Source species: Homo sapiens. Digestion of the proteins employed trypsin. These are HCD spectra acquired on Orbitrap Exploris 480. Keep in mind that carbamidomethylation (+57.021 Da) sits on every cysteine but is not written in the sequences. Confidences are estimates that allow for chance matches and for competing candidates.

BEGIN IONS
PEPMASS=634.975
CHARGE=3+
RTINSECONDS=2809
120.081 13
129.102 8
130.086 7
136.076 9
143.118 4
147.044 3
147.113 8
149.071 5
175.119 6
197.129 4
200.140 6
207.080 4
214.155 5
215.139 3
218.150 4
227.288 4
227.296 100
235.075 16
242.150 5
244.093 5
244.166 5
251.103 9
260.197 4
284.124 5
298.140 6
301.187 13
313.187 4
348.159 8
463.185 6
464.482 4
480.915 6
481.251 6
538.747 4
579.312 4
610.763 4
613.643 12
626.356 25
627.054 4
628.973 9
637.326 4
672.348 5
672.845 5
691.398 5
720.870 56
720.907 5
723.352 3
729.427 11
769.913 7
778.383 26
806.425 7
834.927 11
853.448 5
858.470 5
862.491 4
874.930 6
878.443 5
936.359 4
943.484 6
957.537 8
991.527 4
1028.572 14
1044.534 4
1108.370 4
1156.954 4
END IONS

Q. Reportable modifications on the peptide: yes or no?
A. Yes (oxidation on M1).

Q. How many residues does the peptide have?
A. A total of 18 residues.

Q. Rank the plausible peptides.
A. M[+15.9949]SLDPADLTHDTTGLTAK (99%)

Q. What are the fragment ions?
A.
129.102  y1-H2O+
130.086  y1-NH3+
147.113  y1+
200.140  y2-H2O+
207.080  a2+
218.150  y2+
235.075  b2+
284.124  internal DPA
301.187  y3-H2O+
348.159  b3+
463.185  b4+
579.312  y11++
613.643  prec-CH4SO+++
628.973  prec-H2O+++
672.348  y13++
672.845  y13++ isotope
691.398  y7+
720.870  y14++
778.383  y15++
806.425  y8+
834.927  y16++
878.443  y17++
943.484  y9+
1044.534  y10+

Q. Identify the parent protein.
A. Neudesin (NENF, Q9UMX5), residues 103 to 120.

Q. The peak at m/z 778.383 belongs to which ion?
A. The identity of the m/z 778.383 peak is y15++: the last 15 residues (DPADLTHDTTGLTAK), charge 2+.

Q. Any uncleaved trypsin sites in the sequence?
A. No missed sites.